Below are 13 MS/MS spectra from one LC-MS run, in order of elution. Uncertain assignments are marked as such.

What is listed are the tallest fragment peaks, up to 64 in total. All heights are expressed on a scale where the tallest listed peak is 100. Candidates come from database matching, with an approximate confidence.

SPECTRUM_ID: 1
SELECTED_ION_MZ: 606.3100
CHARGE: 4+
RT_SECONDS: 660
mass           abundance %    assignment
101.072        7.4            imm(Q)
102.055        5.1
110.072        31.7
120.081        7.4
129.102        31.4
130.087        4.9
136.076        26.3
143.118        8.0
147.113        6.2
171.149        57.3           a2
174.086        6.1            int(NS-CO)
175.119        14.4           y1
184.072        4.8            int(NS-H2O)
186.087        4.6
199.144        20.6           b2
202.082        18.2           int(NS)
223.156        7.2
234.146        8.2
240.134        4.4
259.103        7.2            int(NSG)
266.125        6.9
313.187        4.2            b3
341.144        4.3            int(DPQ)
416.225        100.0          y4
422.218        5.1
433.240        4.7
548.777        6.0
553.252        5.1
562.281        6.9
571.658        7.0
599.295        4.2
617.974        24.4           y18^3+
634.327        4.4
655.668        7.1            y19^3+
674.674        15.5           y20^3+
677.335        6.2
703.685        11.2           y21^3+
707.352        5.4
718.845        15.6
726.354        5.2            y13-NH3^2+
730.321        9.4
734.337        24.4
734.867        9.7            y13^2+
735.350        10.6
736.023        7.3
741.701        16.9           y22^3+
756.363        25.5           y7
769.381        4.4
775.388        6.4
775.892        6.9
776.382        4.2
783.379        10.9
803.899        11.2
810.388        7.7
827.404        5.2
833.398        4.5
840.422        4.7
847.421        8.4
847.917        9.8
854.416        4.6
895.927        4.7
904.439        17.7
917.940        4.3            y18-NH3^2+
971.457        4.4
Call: VVNSGLGASPASRPTRDPQDPSGR at M+1, 0.85; else VVN(deam)SGLGASPASRPTRDPQDPSGR, 0.05

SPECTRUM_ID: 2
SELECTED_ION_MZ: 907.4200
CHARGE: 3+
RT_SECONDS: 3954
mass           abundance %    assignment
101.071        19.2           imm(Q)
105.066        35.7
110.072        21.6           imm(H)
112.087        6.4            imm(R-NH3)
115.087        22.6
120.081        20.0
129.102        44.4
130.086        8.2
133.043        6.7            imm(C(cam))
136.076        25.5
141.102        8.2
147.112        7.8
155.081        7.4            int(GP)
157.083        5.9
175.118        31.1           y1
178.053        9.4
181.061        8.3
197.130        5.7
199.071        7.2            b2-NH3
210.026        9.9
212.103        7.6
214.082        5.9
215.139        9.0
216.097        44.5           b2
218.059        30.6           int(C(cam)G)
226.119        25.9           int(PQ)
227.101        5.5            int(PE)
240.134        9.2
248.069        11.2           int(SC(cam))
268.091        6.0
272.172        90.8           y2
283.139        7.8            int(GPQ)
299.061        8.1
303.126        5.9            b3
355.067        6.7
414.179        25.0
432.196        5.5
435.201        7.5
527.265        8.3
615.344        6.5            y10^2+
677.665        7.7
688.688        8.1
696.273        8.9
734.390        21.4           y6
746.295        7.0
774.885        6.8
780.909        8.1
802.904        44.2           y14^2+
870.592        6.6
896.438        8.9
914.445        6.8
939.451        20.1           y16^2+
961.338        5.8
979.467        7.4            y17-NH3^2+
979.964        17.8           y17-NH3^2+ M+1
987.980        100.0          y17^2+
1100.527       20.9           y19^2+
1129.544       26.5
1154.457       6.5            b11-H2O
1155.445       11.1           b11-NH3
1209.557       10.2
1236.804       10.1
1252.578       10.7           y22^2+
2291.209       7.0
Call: SQSC(cam)GPQPSWGASC(cam)PELRPHVEPR at M+1, 0.85; else something unlisted, 0.15

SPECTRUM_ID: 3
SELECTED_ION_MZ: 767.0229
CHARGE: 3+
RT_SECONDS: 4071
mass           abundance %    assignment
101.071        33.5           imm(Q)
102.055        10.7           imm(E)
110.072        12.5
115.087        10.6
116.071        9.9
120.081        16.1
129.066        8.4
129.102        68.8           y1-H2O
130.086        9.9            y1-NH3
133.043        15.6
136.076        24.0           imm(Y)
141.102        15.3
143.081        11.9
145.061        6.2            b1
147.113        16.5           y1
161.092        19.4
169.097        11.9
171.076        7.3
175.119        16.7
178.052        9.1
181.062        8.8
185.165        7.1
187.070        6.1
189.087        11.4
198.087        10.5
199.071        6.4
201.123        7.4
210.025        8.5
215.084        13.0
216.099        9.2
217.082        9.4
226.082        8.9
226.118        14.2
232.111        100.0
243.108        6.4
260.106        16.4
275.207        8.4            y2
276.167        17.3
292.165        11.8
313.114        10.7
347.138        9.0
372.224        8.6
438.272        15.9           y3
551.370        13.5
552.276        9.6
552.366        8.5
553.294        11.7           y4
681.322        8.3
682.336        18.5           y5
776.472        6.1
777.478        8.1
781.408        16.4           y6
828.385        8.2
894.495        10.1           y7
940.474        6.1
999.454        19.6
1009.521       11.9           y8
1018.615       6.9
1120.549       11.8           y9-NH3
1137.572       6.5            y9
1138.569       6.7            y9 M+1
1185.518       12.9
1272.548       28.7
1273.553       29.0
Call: (carb)-TSQNSELNNMQDLVEDYKK, 0.99

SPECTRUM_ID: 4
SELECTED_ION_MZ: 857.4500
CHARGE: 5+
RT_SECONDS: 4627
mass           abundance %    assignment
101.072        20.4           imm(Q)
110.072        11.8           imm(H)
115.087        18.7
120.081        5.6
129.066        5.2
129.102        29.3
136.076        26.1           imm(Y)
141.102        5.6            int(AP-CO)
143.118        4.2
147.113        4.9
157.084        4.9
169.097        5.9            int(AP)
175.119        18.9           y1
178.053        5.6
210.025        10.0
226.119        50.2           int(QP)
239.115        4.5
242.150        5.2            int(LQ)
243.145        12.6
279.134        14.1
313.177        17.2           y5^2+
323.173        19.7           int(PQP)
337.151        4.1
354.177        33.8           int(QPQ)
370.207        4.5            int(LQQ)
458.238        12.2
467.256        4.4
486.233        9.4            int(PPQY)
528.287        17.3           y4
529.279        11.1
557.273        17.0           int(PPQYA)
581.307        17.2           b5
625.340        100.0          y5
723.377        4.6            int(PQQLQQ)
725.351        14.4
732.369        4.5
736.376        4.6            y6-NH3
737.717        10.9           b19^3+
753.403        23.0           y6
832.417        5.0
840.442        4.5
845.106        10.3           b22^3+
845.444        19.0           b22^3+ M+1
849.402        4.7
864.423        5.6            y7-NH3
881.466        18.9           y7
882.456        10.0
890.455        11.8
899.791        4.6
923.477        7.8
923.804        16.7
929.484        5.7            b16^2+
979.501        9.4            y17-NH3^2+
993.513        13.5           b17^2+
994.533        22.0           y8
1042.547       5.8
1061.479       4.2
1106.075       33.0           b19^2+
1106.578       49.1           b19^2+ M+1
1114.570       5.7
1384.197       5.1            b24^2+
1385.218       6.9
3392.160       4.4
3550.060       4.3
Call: KLSDHPPTLPLQQHQHQPQPPQYAPAPQQLQQPPQQR at M+1, 0.90

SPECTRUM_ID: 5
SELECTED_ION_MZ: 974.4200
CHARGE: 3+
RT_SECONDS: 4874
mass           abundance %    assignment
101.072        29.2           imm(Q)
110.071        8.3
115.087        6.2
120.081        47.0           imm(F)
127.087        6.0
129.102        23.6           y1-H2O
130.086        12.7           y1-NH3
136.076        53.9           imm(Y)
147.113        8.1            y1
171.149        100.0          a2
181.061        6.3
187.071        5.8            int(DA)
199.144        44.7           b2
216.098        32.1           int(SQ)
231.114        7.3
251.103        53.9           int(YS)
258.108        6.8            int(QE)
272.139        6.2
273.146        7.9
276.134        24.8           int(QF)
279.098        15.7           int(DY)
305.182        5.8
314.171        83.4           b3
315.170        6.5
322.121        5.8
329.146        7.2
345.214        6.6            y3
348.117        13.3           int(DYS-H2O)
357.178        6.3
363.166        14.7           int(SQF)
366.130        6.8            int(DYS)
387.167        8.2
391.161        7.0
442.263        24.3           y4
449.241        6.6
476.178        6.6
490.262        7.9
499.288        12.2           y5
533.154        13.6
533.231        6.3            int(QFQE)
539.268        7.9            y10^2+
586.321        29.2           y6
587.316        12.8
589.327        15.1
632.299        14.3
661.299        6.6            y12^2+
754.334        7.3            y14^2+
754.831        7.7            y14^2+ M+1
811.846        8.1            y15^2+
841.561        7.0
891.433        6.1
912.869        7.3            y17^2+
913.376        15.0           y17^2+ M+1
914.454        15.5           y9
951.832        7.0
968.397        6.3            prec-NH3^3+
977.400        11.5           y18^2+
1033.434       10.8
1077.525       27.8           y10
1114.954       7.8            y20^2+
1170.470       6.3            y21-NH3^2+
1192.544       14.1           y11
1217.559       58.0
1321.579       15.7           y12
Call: VVDYSQFQESDDADEDYGRDSGPPTK at M+1, 0.90

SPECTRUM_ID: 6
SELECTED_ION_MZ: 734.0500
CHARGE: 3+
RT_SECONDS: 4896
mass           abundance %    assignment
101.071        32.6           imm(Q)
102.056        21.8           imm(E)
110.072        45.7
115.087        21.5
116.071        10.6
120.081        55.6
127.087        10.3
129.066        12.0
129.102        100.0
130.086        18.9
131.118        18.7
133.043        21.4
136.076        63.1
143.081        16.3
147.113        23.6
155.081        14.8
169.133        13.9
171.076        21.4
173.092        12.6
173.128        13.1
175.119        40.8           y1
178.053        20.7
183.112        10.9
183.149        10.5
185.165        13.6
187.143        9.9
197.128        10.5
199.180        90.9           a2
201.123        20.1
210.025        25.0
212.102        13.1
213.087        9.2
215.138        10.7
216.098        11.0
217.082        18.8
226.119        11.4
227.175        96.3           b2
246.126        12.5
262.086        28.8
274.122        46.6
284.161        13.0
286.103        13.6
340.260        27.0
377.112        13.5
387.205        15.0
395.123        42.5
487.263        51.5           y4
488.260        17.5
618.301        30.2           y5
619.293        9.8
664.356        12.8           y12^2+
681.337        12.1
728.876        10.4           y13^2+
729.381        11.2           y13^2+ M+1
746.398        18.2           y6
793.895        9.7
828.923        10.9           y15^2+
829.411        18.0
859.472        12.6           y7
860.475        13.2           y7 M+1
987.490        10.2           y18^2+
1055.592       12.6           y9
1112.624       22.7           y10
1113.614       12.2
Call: LLSTQ(deam)AEESQGPVLKMPSQR, 0.50; else LLSTQAEESQ(deam)GPVLKMPSQR, 0.30; else LLSTQAEESQGPVLKMPSQR at M+1, 0.20

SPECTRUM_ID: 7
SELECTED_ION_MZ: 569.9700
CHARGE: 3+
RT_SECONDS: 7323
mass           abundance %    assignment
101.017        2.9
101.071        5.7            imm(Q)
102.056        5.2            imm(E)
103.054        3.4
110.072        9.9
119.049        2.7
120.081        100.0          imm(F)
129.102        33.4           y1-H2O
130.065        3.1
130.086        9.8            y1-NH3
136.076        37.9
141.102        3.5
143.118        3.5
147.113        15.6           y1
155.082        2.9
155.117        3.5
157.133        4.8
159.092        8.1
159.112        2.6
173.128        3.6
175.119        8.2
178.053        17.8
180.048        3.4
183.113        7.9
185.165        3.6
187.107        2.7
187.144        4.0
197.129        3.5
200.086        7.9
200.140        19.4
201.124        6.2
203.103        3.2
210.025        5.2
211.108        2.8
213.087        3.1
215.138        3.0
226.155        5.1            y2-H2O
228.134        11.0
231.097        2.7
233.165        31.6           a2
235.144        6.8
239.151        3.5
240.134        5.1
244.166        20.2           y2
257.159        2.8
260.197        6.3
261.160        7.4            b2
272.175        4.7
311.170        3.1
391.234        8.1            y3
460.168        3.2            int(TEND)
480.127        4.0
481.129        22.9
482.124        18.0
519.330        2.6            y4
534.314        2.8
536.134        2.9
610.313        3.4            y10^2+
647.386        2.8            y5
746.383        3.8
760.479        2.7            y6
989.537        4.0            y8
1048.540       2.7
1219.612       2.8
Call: FLN(deam)LTENDIQKFPK, 0.98

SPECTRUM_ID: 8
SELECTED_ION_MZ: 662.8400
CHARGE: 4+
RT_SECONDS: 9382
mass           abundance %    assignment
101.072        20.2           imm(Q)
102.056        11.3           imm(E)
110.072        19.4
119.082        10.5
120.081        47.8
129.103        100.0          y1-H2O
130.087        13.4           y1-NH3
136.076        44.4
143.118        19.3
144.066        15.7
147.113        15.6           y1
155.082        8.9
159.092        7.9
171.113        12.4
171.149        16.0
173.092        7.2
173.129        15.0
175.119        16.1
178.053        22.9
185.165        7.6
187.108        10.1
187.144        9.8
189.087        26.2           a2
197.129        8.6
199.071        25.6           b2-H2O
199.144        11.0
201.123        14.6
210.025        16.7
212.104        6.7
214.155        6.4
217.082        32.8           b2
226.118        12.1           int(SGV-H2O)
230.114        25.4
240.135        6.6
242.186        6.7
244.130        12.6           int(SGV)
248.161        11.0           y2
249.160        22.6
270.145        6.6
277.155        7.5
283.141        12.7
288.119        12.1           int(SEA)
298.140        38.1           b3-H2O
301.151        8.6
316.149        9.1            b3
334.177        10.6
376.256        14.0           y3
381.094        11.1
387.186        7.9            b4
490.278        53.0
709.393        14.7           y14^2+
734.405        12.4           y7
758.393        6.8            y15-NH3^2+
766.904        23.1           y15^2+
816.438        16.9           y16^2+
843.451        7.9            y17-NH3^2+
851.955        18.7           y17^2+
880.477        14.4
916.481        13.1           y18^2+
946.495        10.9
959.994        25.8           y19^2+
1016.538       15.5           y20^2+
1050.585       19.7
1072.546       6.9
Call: DTVATQ(deam)LSEAVDATRGAVQSGVDKTK, 0.80; else DTVATQLSEAVDATRGAVQSGVDKTK at M+1, 0.15

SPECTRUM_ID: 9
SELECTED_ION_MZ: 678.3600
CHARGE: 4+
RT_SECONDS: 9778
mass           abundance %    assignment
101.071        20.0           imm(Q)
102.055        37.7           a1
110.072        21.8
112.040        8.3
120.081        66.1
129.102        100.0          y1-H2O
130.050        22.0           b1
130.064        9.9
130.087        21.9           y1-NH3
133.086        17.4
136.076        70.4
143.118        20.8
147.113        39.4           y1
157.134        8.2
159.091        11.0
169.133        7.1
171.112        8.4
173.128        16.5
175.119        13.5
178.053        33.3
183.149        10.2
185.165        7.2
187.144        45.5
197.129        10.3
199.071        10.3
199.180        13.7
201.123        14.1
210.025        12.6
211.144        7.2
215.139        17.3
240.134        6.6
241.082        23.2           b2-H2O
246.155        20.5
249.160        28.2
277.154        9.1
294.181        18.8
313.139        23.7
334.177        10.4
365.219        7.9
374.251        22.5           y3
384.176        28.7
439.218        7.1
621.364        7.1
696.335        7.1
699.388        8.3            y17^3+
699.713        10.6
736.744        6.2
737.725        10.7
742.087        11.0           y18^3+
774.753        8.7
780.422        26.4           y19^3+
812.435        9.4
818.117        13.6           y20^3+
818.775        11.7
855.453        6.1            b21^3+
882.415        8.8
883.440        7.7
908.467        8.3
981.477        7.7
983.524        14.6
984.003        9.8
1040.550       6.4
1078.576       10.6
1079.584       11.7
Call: (ac)-SELDQLRQEAEQLKNQIRDARK, 0.90

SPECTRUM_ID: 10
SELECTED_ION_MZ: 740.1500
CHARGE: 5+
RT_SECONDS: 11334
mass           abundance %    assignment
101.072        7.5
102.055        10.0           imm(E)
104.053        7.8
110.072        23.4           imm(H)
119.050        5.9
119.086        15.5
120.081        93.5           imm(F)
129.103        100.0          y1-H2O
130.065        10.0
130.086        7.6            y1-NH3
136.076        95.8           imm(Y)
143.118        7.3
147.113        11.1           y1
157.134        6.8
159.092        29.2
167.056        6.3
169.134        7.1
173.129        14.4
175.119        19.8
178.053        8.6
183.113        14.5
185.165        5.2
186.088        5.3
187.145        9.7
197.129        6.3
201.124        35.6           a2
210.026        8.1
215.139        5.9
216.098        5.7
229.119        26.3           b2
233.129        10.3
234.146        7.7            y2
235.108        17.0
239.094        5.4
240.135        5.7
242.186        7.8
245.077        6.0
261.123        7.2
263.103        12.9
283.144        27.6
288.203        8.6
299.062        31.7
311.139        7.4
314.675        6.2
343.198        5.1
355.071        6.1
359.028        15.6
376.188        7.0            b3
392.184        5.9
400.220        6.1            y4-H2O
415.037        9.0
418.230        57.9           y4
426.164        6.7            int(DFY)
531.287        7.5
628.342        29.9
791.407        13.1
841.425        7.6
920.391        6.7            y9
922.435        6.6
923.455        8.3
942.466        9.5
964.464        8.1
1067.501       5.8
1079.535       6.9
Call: IDFYFDENPYFENKVLSKEFHLNESGDPSSK at M+1, 0.55; else something unlisted, 0.45

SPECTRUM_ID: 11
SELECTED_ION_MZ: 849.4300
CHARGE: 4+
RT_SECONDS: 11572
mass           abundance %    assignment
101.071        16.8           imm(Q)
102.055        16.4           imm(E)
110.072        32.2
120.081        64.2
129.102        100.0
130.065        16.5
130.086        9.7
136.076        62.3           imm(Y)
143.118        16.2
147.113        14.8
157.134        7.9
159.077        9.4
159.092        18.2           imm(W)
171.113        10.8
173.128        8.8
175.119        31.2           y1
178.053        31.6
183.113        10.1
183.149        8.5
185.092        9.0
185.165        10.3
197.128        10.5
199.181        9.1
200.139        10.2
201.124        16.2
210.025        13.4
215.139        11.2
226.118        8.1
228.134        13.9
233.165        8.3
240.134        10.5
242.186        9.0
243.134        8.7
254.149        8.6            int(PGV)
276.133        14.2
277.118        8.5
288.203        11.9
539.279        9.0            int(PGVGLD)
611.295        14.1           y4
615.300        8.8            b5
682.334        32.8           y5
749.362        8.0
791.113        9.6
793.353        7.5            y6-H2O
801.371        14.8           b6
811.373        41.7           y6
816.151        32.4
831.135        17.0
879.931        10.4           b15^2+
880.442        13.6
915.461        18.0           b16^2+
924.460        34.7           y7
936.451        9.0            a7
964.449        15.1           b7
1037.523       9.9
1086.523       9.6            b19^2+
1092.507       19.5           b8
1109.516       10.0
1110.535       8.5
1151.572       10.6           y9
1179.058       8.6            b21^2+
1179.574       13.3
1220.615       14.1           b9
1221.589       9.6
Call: RGQIC(cam)WYQKPGVGLDAINDANLLEAC(cam)IYR at M+1, 0.85; else something unlisted, 0.15

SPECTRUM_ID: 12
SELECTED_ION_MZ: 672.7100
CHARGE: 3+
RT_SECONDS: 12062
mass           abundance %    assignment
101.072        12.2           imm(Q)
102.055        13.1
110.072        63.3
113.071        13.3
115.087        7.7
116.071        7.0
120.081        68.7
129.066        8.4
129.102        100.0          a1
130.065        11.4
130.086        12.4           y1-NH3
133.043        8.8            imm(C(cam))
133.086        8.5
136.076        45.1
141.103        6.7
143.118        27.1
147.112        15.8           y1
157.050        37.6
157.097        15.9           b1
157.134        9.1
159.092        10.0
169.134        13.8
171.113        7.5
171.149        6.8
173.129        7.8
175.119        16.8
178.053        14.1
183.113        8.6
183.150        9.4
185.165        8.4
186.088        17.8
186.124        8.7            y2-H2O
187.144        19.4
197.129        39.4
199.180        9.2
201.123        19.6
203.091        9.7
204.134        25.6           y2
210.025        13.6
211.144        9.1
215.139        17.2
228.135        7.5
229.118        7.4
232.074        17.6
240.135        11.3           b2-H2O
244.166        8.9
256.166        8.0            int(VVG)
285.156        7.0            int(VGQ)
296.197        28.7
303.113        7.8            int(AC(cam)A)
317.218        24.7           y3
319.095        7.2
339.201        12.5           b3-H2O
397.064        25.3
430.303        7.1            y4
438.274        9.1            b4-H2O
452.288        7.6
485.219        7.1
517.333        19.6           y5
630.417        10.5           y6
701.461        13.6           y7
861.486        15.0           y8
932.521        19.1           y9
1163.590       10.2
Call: (carb)-ITVVGVGQVGMAC(cam)AISILGK, 0.90

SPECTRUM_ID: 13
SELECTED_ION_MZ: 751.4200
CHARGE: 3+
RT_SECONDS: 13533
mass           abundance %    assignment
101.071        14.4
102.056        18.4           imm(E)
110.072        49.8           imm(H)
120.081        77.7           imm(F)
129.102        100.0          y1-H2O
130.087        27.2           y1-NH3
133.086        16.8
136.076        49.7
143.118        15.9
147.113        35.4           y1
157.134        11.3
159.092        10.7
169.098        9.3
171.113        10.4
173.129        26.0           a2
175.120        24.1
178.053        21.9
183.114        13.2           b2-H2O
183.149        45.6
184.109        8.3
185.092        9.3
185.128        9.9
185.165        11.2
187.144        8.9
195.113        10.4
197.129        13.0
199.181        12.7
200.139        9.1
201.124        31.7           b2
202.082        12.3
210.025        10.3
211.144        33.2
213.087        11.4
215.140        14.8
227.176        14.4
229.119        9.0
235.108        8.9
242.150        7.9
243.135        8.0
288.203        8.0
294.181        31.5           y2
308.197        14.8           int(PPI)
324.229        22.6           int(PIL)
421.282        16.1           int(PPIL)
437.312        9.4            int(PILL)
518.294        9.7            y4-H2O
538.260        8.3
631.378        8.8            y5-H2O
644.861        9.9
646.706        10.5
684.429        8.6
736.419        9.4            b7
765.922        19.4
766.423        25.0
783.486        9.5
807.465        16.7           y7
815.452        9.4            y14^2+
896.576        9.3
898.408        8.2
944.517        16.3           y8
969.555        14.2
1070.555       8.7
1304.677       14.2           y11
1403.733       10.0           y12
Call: ISN(deam)PPILLVC(cam)SLHASLEIFK, 0.45; else ISNPPILLVC(cam)SLHASLEIFK at M+1, 0.40

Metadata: Origin (species): Homo sapiens. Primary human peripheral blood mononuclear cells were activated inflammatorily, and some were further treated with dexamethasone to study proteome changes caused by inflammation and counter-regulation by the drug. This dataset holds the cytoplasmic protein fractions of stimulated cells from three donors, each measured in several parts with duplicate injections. Sample details: material: peripheral blood mononuclear cells; treatment: inflammatory stimulation; extract: cytoplasmic protein fraction; method: Q Exactive, shotgun LC-MS/MS. Enzyme used for proteolysis: trypsin. Fragment ions were generated by HCD.